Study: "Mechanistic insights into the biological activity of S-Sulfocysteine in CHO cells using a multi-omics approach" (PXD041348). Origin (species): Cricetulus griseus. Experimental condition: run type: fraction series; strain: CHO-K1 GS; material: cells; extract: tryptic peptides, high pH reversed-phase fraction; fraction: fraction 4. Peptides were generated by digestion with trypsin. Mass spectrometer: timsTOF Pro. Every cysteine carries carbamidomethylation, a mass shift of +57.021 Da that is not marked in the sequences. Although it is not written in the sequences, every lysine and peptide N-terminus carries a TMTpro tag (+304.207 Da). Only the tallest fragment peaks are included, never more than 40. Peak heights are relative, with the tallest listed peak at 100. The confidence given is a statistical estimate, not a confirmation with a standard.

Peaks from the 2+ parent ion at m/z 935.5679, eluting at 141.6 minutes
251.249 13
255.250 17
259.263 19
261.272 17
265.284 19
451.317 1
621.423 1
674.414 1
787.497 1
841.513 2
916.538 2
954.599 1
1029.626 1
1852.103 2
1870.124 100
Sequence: LGQALELGYGLK
ID confidence: good, 90%
Modifications: only the fixed ones; Monoisotopic mass: 1869.1221 Da; Precursor mass error: -0.4 ppm; Protein's organism: Cricetulus griseus; Neutral mass: 1869.121 Da
Interpreted peaks: 451.32 (y(1)) | 621.42 (y(3)) | 674.41 (b(4)) | 787.50 (b(5)) | 841.51 (y(5)) | 916.54 (b(6)) | 954.60 (y(6)) | 1029.63 (b(7)) | 1870.12 (precursor)